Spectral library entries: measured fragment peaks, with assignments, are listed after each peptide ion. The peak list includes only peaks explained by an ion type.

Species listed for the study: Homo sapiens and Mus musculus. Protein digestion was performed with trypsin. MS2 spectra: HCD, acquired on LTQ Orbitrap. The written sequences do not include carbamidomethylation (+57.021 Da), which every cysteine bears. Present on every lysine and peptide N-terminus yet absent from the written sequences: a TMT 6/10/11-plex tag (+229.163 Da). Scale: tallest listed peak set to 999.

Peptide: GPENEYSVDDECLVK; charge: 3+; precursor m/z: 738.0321
133.043;167 C(cam) immonium
136.075;370 Y immonium
159.112;110 int(SV-28)
187.107;80 int(SV)
203.066;39 int(DD-28)
217.081;36 int(DE-28)
230.170;451 cleaved tag
231.061;113 int(DD)
233.091;39 int(YS-18)
244.092;45 int(EN)
245.076;58 int(DE)
246.127;104 int(CL-28)
251.102;28 int(YS)
262.085;35 int(EC-28)
274.121;34 int(CL)
287.191;105 b(1)
290.080;30 int(EC)
302.134;29 int(SVD)
330.129;37 int(VDD)
360.103;67 int(DDE)
376.275;999 y(1)
475.343;826 y(2)
485.291;63 a(3)
513.286;226 b(3)
588.427;290 y(3)
599.334;50 a(4)
627.328;389 b(4)
728.376;272 a(5)
748.457;198 y(4)
756.371;815 b(5)
877.498;38 y(5)
891.439;180 a(6)
919.433;293 b(6)
978.470;86 a(7)
988.454;374 b(7)-18
992.526;52 y(6)
1006.466;314 b(7)
1077.539;52 a(8)
1087.524;41 b(8)-18
1105.532;78 b(8)
1107.551;84 y(7)
1220.559;106 b(9)
1335.584;98 b(10)
1464.628;51 b(11)
Confidence: high, 99%

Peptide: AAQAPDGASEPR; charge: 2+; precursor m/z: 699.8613
112.087;35 R-17 immonium
158.092;80 y(1)-17
175.119;314 y(1)
200.102;44 int(AQ)
213.087;67 int(PD)
230.170;426 cleaved tag
254.161;46 y(2)-18
255.145;387 y(2)-17
270.108;142 int(PDG)
271.140;25 int(AQA)
272.171;999 y(2)
273.212;160 a(1)
301.207;274 b(1)
341.145;85 int(APDG)
344.249;98 a(2)
372.244;264 b(2)
384.188;22 y(3)-17
428.177;32 int(PDGAS)
472.308;133 a(3)
500.303;519 b(3)
543.345;112 a(4)
554.313;22 b(4)-17
557.219;49 int(PDGASE)
571.339;386 b(4)
616.304;635 y(6)
714.304;22 y(7)-17
731.330;24 y(7)
783.418;143 b(6)
811.356;29 y(8)-17
828.383;116 y(8)
840.440;75 b(7)
883.482;41 a(8)
899.420;76 y(9)
911.477;61 b(8)
980.498;25 b(9)-18
998.509;38 b(9)
1010.452;27 y(10)-17
1027.477;31 y(10)
1098.515;91 y(11)
1099.554;27 a(10)
1127.549;43 b(10)
Confidence: high, 99%

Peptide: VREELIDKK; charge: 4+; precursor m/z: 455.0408
230.170;999 cleaved tag
243.173;142 b(2)^2
301.243;68 a(1)
307.695;69 b(3)^2
329.238;157 b(1)
367.270;386 y(2)^2
372.216;333 b(4)^2
376.276;412 y(1)
424.784;458 y(3)^2
428.757;76 b(5)^2
468.313;197 b(2)-17
481.326;520 y(4)^2
537.867;238 y(5)^2
542.813;496 b(7)^2
597.355;331 b(3)-17
602.388;111 y(6)^2
666.910;86 y(7)^2
726.398;492 b(4)-17
743.427;103 b(4)
839.482;172 b(5)-17
856.508;95 b(5)
1084.618;228 b(7)
Confidence: high, 99%

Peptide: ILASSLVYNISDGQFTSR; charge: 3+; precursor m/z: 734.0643
120.081;122 F immonium
136.075;713 Y immonium
158.092;49 y(1)-17
175.119;179 y(1)
186.087;61 int(GQ)
200.139;107 int(NI-28)
201.123;41 int(SL)
228.134;42 int(NI)
230.170;509 cleaved tag
245.124;50 y(2)-17
262.150;77 y(2)
278.113;196 int(YN)
301.114;45 int(DGQ)
315.259;150 a(1)
343.254;421 b(1)
346.173;61 y(3)-17
363.198;78 y(3)
388.146;41 int(SDGQ)
428.343;47 a(2)
456.338;450 b(2)
493.240;53 y(4)-17
510.266;91 y(4)
527.375;238 b(3)
596.396;132 b(4)-18
614.407;276 b(4)
673.443;105 a(5)
683.428;726 b(5)-18
695.346;722 y(6)
701.438;999 b(5)
786.527;160 a(6)
796.512;411 b(6)-18
810.372;238 y(7)
814.522;810 b(6)
879.395;52 y(8)-18
885.593;53 a(7)
897.404;830 y(8)
913.590;585 b(7)
1010.488;207 y(9)
1076.653;56 b(8)
1107.506;76 y(10)-17
1124.531;220 y(10)
1190.697;59 b(9)
1270.568;82 y(11)-17
1287.591;163 y(11)
Confidence: high, 99%

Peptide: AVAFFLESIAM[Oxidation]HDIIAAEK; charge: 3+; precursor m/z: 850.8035
110.071;301 H immonium
120.081;325 F immonium
201.123;101 int(SI)
230.170;734 cleaved tag
243.133;101 int(LE)
253.093;327 int(HD)
273.212;109 a(1)
301.207;269 b(1)
366.177;119 int(HDI)
372.280;83 a(2)
376.275;619 y(1)
400.275;302 b(2)
471.312;406 b(3)
505.318;277 y(2)
576.355;478 y(3)
590.385;89 a(4)
618.380;693 b(4)
647.391;764 y(4)
737.454;121 a(5)
760.475;542 y(5)
765.448;999 b(5)
873.559;302 y(6)
878.532;343 b(6)
988.587;270 y(7)
1007.574;382 b(7)
1076.595;341 b(8)-18
1094.606;329 b(8)
1125.644;100 y(8)
1189.680;141 b(9)-18
1208.684;96 y(9)-64
1278.728;161 b(10)
1279.728;164 b(10) isotope
Confidence: high, 99%